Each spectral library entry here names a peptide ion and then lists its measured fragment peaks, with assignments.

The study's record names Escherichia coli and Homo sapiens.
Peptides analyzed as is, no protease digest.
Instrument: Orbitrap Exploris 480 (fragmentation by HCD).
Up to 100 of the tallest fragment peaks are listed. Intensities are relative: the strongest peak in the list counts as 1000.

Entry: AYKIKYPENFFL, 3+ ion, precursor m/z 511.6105
110.071 [50];
115.087 [13];
120.081 [1000] <Imm-F>;
129.102 [302];
132.102 [292] <y1>;
134.994 [59];
136.076 [193] <Imm-Y>;
153.003 [19];
156.077 [14];
166.087 [21];
167.020 [14];
169.133 [11];
173.129 [18];
183.149 [17];
184.146 [12];
197.128 [11];
199.108 [36] <internal PE-CO>;
200.140 [16];
201.124 [18];
205.035 [16];
207.113 [198] <a2>;
215.140 [10];
219.150 [18];
226.119 [17];
227.102 [62] <internal PE>;
231.149 [12];
234.124 [25] <internal NF-CO>;
235.107 [48] <b2>;
242.187 [13] <internal KI>;
244.131 [12];
247.144 [53];
262.120 [13] <internal NF>;
265.155 [19];
279.171 [38] <y2>;
292.165 [22] <internal YK>;
341.146 [56] <internal PEN>;
343.198 [11];
358.174 [16];
363.205 [20] <b3>;
381.218 [10];
458.274 [23] <b4-H2O>;
460.217 [20];
464.251 [11];
476.289 [57] <b4>;
488.201 [28];
493.250 [15];
496.780 [23];
502.271 [13];
504.214 [14];
531.790 [11];
545.782 [21] <b9-NH3^2>;
546.287 [24] <b9-NH3^2 M+1>;
548.300 [12];
554.294 [46] <b9^2>;
570.810 [16];
571.301 [14];
597.309 [12];
604.378 [13] <b5>;
605.313 [31];
605.826 [23];
607.297 [13];
610.322 [11];
613.832 [95];
619.320 [34] <b10-NH3^2>;
627.829 [55] <b10^2>;
632.312 [13];
635.283 [12] <internal PENFF>;
639.355 [10];
678.858 [16];
727.414 [12];
745.393 [15];
751.392 [16];
762.339 [25];
767.446 [39] <b6>;
777.433 [14];
779.368 [35];
807.378 [12];
856.456 [16];
864.479 [19];
869.496 [15];
873.481 [26];
874.473 [16];
875.440 [18];
876.459 [11];
892.457 [36];
914.510 [28];
926.452 [15];
975.528 [14] <b8-H2O>;
992.551 [14];
993.538 [21] <b8>;
1003.526 [29];
1011.544 [12];
1020.553 [75];
1028.568 [13];
1091.585 [10];
1107.583 [29] <b9>;
1140.614 [10];
1150.585 [12];
1167.619 [23];
1254.642 [24] <b10>
Confidence in the match: almost certain, 99%

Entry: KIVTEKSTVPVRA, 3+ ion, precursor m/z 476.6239
110.071 [80];
120.081 [68];
129.102 [832];
136.076 [33];
160.608 [18];
161.092 [23] <internal ST-CO>;
171.077 [18] <internal ST-H2O>;
171.113 [24];
173.129 [65] <internal VT-CO>;
183.113 [35] <internal VT-H2O>;
183.149 [61];
185.129 [23];
185.165 [53] <internal IV-CO>;
189.087 [20] <internal ST>;
195.088 [21];
197.129 [23] <internal VP>;
197.165 [113];
201.124 [46] <internal VT>;
205.036 [21];
211.144 [18];
213.160 [32] <internal IV>;
214.193 [31] <a2>;
215.140 [19];
221.643 [120] <y4^2>;
224.176 [25] <b2-H2O>;
225.159 [41] <b2-NH3>;
231.098 [23] <internal TE>;
240.134 [81];
242.187 [44] <b2>;
270.146 [27];
312.156 [34] <internal VTE-H2O>;
313.261 [22] <a3>;
323.245 [19] <b3-H2O>;
324.229 [19] <b3-NH3>;
330.165 [22] <internal VTE>;
341.182 [18] <internal TEK-H2O>;
341.254 [48] <b3>;
345.226 [38] <y3>;
353.229 [22] <internal PVR>;
359.192 [38] <internal TEK>;
371.241 [52];
393.738 [19] <b7^2>;
396.723 [29];
405.726 [40];
416.248 [23] <internal KSTV>;
425.253 [53] <y4-NH3>;
427.252 [27];
429.267 [62] <y8^2>;
432.244 [35];
435.754 [23] <b8-NH3^2>;
441.247 [30];
442.277 [1000] <y4>;
446.224 [19] <internal TEKS>;
453.274 [22];
453.762 [39];
458.262 [31] <internal VTEK>;
462.280 [18];
462.768 [99];
467.762 [38];
470.951 [41] <precursor-NH3^3>;
471.286 [90];
471.795 [23];
479.804 [49];
493.791 [47];
509.279 [21];
527.296 [18];
535.307 [25] <y10-H2O^2>;
541.346 [182] <y5>;
544.311 [98] <y10^2>;
545.300 [53];
553.339 [23] <b5-H2O>;
558.329 [18];
571.346 [82] <b5>;
575.831 [20];
582.343 [19];
584.837 [39] <y11-H2O^2>;
585.347 [36];
588.367 [26];
593.843 [213] <y11^2>;
606.355 [18];
622.361 [25];
628.332 [37];
642.394 [248] <y6>;
646.344 [42];
650.386 [96] <y12^2>;
655.371 [31];
658.385 [42];
682.410 [21] <b6-NH3>;
693.405 [47];
699.440 [72] <b6>;
710.402 [18];
711.410 [48] <y7-H2O>;
717.416 [30];
729.425 [438] <y7>;
786.478 [21] <b7>;
840.485 [22];
857.518 [86] <y8>;
869.515 [22] <b8-H2O>;
986.565 [57] <y9>;
1087.614 [58] <y10>
Confidence in the match: almost certain, 99%

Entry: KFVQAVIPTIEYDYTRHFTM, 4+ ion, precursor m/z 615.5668
110.072 [341] <Imm-H>;
120.081 [781] <Imm-F>;
129.066 [76];
129.103 [810];
130.066 [67];
132.102 [220];
134.994 [100];
136.076 [630] <Imm-Y>;
143.118 [126];
150.059 [75] <y1>;
155.118 [73];
157.134 [122];
159.093 [146];
159.114 [119];
166.087 [76];
167.020 [125];
169.134 [122];
171.113 [309];
173.094 [73];
173.129 [167];
175.072 [104];
181.097 [244];
183.150 [135];
185.165 [107];
187.109 [102];
187.144 [214];
197.129 [209];
199.108 [345];
199.181 [82];
200.103 [83];
200.138 [73];
201.124 [180];
203.140 [86];
215.140 [188];
219.133 [146];
242.151 [191];
243.132 [115];
249.126 [79];
251.105 [110] <y2>;
294.182 [137] <internal IPT-H2O>;
299.173 [147] <internal VQA>;
312.194 [78] <internal IPT>;
328.165 [73];
413.250 [95];
441.236 [156] <internal RHF>;
503.303 [105] <b4>;
516.303 [69];
557.314 [150] <b5-NH3>;
558.591 [158] <y13^3>;
574.336 [700] <b5>;
584.344 [68];
638.803 [142];
645.416 [107];
651.350 [112];
651.845 [267];
655.395 [86] <b6-H2O>;
656.385 [210] <b6-NH3>;
665.328 [85];
673.407 [1000] <b6>;
681.789 [94] <y10^2>;
683.332 [102];
688.367 [75];
689.366 [79];
691.341 [103] <y5>;
698.336 [97];
709.360 [200];
709.873 [116];
712.427 [216];
712.839 [82];
713.418 [80];
719.349 [86];
738.360 [138];
744.380 [177] <b13-NH3^2>;
744.880 [511];
755.384 [74];
763.362 [81];
766.408 [82];
772.395 [75];
786.497 [248] <b7>;
787.512 [83];
788.865 [127] <y12^2>;
789.357 [134];
792.385 [141] <y6>;
793.852 [150];
800.920 [91];
801.421 [500];
825.498 [282];
828.373 [130] <y13-H2O^2>;
828.890 [100];
837.384 [598] <y13^2>;
858.455 [85];
875.433 [67];
886.472 [127];
924.571 [229];
955.446 [207] <y7>;
1011.608 [99];
1070.473 [230] <y8>;
1233.538 [303] <y9>;
1362.582 [248] <y10>;
1475.662 [98] <y11>
Confidence in the match: almost certain, 99%

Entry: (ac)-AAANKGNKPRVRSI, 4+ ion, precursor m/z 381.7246
110.071 [72];
114.055 [280] <b1>;
115.087 [150] <internal AA-CO>;
120.081 [249];
129.102 [213];
132.102 [20] <y1>;
136.076 [28];
141.066 [29];
143.082 [129] <internal AA>;
143.119 [18];
147.077 [23];
159.077 [40];
173.129 [22];
185.092 [37] <b2>;
186.088 [32] <internal AN>;
209.092 [20];
226.118 [76];
243.143 [28] <internal NK>;
297.156 [26];
353.463 [15] <y13^4>;
364.232 [32] <y6^2>;
371.222 [17];
379.898 [29];
385.575 [58] <y10^3>;
385.901 [52];
388.903 [31];
397.226 [16];
403.898 [23];
406.235 [24];
409.573 [86];
412.242 [47];
417.913 [81];
421.238 [19];
421.581 [16];
423.590 [246] <y11^3>;
424.432 [34];
424.633 [26];
424.831 [44];
427.249 [43];
427.577 [96];
433.252 [281];
435.586 [17];
435.920 [29] <b12^3>;
441.265 [23];
441.593 [146];
447.269 [403] <y12^3>;
448.266 [30];
448.502 [16];
448.756 [19];
450.927 [38];
452.249 [26];
455.252 [25];
457.270 [80];
458.496 [30];
458.751 [23];
459.267 [44];
462.759 [76];
463.007 [57];
465.272 [214];
465.748 [17];
469.751 [22];
470.003 [30];
470.948 [1000] <y13^3>;
471.036 [25];
474.278 [24];
485.299 [37] <y8^2>;
487.776 [20];
501.776 [22];
502.024 [37];
505.296 [60] <y9-NH3^2>;
513.812 [565] <y9^2>;
521.320 [32];
525.332 [32];
525.826 [18];
551.771 [19];
557.807 [17];
569.346 [39] <y10-NH3^2>;
569.832 [26];
577.859 [339] <y10^2>;
580.649 [18];
582.858 [44];
583.347 [26];
600.833 [16];
601.336 [32];
608.851 [21];
613.862 [20];
617.857 [29];
626.369 [99] <y11-NH3^2>;
634.880 [440] <y11^2>;
640.367 [49];
661.884 [27] <y12-NH3^2>;
662.394 [24];
670.399 [60] <y12^2>;
671.392 [18];
675.885 [19];
701.394 [24];
701.887 [21];
710.428 [32] <y6-NH3>;
765.891 [19];
813.419 [27]
Confidence in the match: almost certain, 99%

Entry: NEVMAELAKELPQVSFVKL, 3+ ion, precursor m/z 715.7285
110.071 [207];
115.087 [48];
120.081 [526] <Imm-F>;
129.066 [53];
129.102 [1000];
130.066 [51];
134.993 [176];
136.076 [332];
143.118 [61];
157.061 [53];
157.134 [46];
159.092 [114];
167.020 [273];
169.098 [48] <internal VS-H2O>;
171.077 [72];
171.114 [45];
173.129 [56];
181.060 [71];
183.113 [51];
183.149 [92];
185.056 [81];
185.165 [45];
187.108 [46] <internal VS>;
187.145 [49];
188.072 [50];
189.124 [57];
197.129 [47];
199.072 [130];
200.139 [72] <internal AK>;
201.088 [60] <internal AE>;
201.124 [120] <internal EV-CO>;
215.139 [103] <internal EL-CO>;
216.098 [441] <a2>;
226.083 [219] <b2-H2O>;
226.119 [125] <internal PQ>;
228.172 [78] <internal VK>;
229.119 [52] <internal EV>;
233.042 [109];
240.135 [48];
243.136 [54] <internal EL>;
244.093 [713] <b2>;
260.197 [298] <y2>;
284.124 [66];
298.141 [46];
314.172 [57] <internal AEL>;
325.190 [89] <internal PQV>;
326.137 [45] <b3-NH3>;
332.127 [72] <internal MAE>;
343.161 [371] <b3>;
359.267 [47] <y3>;
445.214 [49] <internal MAEL>;
459.280 [74] <y8^2>;
559.287 [93] <internal PQVSF>;
593.369 [117] <y5>;
640.342 [61];
658.355 [110] <internal PQVSFV>;
684.384 [228];
692.438 [70] <y6>;
736.447 [51] <y13^2>;
755.416 [91];
773.392 [89];
786.456 [69];
800.974 [46] <y14^2>;
801.457 [50];
816.456 [46];
836.493 [114] <y15^2>;
836.982 [119];
837.467 [55];
858.438 [45];
864.462 [45];
872.460 [83];
886.475 [123];
890.476 [70];
894.527 [97];
902.009 [204] <y16^2>;
915.487 [45];
916.476 [46];
917.547 [473] <y8>;
942.527 [45] <y17-H2O^2>;
951.547 [222] <y17^2>;
963.539 [106];
981.543 [78];
985.533 [108];
986.517 [67] <b9>;
1008.530 [53];
1021.062 [45];
1021.568 [69];
1022.056 [48];
1030.638 [91] <y9>;
1050.563 [52];
1060.574 [136];
1115.548 [125] <b10>;
1159.673 [125] <y10>;
1211.641 [49];
1214.626 [46];
1228.636 [62] <b11>;
1241.587 [56];
1242.584 [64];
1287.773 [94] <y11>;
1358.809 [85] <y12>
Confidence in the match: almost certain, 99%

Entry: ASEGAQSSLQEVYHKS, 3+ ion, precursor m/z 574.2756
110.071 [601] <Imm-H>;
120.080 [93];
129.066 [66];
129.102 [1000];
131.081 [195] <a2>;
132.101 [80];
136.076 [434] <Imm-Y>;
141.065 [99] <b2-H2O>;
141.102 [62];
159.077 [219] <b2>;
161.091 [100];
167.020 [187];
171.076 [64];
173.091 [70];
173.128 [64];
185.164 [158];
186.124 [289];
189.087 [115];
195.112 [68];
199.070 [68];
200.102 [79];
201.123 [155];
209.104 [146];
215.138 [65];
217.081 [78];
218.149 [93];
228.134 [106];
234.144 [114] <y2>;
240.134 [70];
247.106 [76];
257.124 [81] <internal GAQ>;
270.107 [94] <b3-H2O>;
274.103 [100] <internal SEG>;
345.140 [83] <b4>;
371.204 [166] <y3>;
470.248 [77];
499.258 [78];
513.277 [63];
534.266 [145] <y4>;
546.281 [75];
554.289 [64];
557.285 [72];
560.302 [90];
565.283 [78];
568.302 [80];
569.305 [142];
570.797 [61];
571.042 [170];
571.285 [91];
588.319 [141];
589.301 [121] <y10^2>;
589.795 [76];
598.968 [79];
607.298 [64];
630.333 [88];
630.996 [83];
631.319 [83];
633.329 [89] <y5>;
636.987 [134];
637.318 [188];
639.674 [123];
640.332 [81];
644.808 [98] <y11-NH3^2>;
647.314 [66];
653.327 [101] <y11^2>;
657.319 [75];
657.872 [93];
665.339 [76];
674.676 [93];
679.339 [65];
684.333 [85];
684.660 [119];
690.337 [155];
691.012 [64];
711.391 [103];
713.367 [74];
717.357 [166] <y13^2>;
721.340 [75];
722.355 [70];
739.398 [170];
746.383 [63];
747.379 [77];
756.372 [67];
762.377 [157] <y6>;
768.365 [67];
772.865 [83] <y14-H2O^2>;
779.378 [63];
782.376 [70];
785.382 [119];
796.924 [149];
797.413 [70];
815.731 [73];
830.940 [64];
873.412 [127] <y7-NH3>;
889.426 [65];
890.436 [160] <y7>;
970.953 [67];
1003.516 [90] <y8>;
1090.553 [156] <y9>;
1177.584 [209] <y10>
Confidence in the match: almost certain, 99%